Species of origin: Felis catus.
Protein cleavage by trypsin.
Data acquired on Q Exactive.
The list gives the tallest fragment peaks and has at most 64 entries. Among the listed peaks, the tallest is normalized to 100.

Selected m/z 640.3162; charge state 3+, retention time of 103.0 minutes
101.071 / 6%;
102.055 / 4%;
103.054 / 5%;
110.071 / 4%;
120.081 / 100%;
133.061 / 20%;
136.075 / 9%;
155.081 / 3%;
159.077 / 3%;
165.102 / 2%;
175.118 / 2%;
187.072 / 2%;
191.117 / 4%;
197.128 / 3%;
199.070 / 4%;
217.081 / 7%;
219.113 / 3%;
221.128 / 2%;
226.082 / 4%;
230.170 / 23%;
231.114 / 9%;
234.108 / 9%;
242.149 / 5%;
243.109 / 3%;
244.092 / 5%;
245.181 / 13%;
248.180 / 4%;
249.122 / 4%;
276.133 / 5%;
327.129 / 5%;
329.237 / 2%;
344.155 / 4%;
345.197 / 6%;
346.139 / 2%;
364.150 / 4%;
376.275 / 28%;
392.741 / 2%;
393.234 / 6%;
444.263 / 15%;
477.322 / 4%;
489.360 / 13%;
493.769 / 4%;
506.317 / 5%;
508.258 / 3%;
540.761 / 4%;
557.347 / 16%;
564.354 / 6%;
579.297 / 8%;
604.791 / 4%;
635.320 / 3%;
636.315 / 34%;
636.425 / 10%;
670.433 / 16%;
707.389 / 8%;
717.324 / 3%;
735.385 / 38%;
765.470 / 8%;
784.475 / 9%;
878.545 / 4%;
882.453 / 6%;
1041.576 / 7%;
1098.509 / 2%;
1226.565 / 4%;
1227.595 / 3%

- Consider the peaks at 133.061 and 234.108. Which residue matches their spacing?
  The distance between the peaks is 101.047, which fits the residue mass of threonine (T), 101.048.

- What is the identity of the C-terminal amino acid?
  N, asparagine.

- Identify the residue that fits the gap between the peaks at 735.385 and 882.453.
  For a gap of 147.068, the match is phenylalanine (F), with residue mass 147.068.

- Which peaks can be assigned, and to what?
  101.071 → imm. Q
120.081 → imm. F
133.061 → y1
136.075 → imm. Y
159.077 → int(DA-CO)
187.072 → int(DA)
191.117 → int(AF-CO)
217.081 → y2-NH3
219.113 → int(AF)
221.128 → int(FT-CO)
230.170 → cleaved tag
231.114 → int(FT-H2O)
234.108 → y2
242.149 → int(AGL)
244.092 → int(DAG)
249.122 → int(FT)
276.133 → int(FQ)
344.155 → y3-H2O
345.197 → b1
346.139 → int(FTD-H2O)
364.150 → int(FTD)
508.258 → b2
579.297 → b3
636.315 → b4
707.389 → a5
735.385 → b5
882.453 → b6

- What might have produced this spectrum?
  (+229.16)-DYAGVFTDAGLAFQTN [0.99]

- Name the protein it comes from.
  Complement C3 (C3, A0ABI8ASK7), residues 635 to 650.

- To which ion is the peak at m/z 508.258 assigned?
  m/z 508.258 = b2; the first 2 residues (DY), charge 1+.